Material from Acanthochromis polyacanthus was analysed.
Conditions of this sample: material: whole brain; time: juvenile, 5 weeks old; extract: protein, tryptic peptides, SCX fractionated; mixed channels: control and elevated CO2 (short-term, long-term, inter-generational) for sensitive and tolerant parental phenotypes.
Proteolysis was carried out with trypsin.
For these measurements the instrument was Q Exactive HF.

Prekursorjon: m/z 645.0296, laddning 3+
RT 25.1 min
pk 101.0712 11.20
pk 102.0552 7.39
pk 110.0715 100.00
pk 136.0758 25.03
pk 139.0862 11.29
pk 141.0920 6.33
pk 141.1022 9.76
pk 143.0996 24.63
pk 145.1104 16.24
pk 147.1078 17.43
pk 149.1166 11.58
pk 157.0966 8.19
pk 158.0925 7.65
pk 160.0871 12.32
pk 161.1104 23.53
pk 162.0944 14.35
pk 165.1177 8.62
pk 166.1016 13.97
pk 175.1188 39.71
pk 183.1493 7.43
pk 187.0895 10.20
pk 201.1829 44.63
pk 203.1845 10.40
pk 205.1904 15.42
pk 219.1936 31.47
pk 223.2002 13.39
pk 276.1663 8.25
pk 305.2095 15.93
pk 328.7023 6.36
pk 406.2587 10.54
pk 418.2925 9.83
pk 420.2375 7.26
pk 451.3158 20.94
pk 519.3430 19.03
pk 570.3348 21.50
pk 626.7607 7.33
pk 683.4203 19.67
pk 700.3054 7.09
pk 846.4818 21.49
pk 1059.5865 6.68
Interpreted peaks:
mz,ion
175.12,y1
570.33,y6
683.42,y7
846.48,y8
1059.59,y10
406.26,b1
519.34,b2
328.70,b3 2+
158.09,y1-NH3
110.07,immonium H
136.08,immonium Y
305.21,whole tag
Candidates, best first:
  (itraq8)-TLHSMNVYLGAGPIR | strong
PTMs: an iTRAQ 8-plex tag on the N-terminus
Molecular formula: C79[13C]7H141N24[15N]O23S
Calculated mass: 1932.0558 Da
Intensity explained: 43%
Bond coverage: 8 of 14
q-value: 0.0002
Source protein: Si:ch73-132f6.5 (A0A3Q1GE46)
Taxon: Acanthochromis polyacanthus
Measured neutral mass: 1932.067 Da
Order not shown by the fragments: S4-M5, N6-V7, G10-I14